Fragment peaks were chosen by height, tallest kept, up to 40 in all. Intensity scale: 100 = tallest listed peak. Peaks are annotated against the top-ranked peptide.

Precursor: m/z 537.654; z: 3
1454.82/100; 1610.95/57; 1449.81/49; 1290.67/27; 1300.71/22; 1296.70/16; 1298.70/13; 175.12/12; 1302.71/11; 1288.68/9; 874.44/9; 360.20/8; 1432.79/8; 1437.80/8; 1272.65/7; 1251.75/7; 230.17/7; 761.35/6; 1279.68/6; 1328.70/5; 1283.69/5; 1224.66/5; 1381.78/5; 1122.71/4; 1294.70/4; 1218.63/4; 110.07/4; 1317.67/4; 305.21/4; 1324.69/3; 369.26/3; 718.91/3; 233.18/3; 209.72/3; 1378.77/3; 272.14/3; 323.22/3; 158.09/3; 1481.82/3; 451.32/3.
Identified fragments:
158.09 y1-NH3
175.12 y1
272.14 y2-NH3
305.21 cleaved tag
360.20 y3
369.26 b1++
761.35 y7
874.44 y8
1122.71 b5
1251.75 b6
1610.95 precursor
Peptide matches:
- [+304.2071]-K[+304.2071]LGTNEANR (very likely, 90%)
Intensity explained: 25%
Bond coverage: 5 of 8
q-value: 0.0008
Organism: Python bivittatus
Observed mass: 1609.940 Da
Specificity: one end was not made by the enzyme

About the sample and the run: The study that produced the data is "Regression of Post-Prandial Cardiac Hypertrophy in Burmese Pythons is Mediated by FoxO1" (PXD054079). Material from Python bivittatus was analysed. Sample details: material: heart ventricle tissue; mixed: pooled feeding timepoints (TMT multiplex). Protein digestion was performed with trypsin. Data were collected on Q Exactive HF-X. Fragment m/z values are singly charged equivalents where a charge could be assigned, and as recorded otherwise.